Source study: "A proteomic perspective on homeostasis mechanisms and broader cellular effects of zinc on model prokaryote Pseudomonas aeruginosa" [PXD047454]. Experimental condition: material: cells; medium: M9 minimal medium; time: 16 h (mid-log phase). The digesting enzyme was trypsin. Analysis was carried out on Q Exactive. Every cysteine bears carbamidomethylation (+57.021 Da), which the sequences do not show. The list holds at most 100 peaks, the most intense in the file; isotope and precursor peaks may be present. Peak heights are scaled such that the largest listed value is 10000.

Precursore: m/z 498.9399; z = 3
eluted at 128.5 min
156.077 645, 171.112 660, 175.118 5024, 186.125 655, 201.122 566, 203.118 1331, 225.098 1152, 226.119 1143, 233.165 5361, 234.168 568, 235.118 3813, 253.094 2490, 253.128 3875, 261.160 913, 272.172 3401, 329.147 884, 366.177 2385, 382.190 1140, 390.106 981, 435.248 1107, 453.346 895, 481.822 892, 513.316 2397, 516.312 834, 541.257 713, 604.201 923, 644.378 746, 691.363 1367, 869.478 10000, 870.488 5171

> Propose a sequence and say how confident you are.
LFLDHPQQILDR
Conf.: 99%

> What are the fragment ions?
869.478 = y7, 233.165 = a2, 870.488 = y7 isotope, 175.118 = y1, 235.118 = int HP, 253.094 = int DH, 366.177 = int LDH, 691.363 = y11++, 225.098 = int DH-CO, 226.119 = int PQ, 435.248 = y7++, 261.160 = b2, 516.312 = y4, 644.378 = y5, 234.168 = a2 isotope

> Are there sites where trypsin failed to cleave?
None.

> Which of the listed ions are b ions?
b2.

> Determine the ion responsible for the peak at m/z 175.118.
What appears at m/z 175.118 is y1, namely the last residue (R), charge 1+.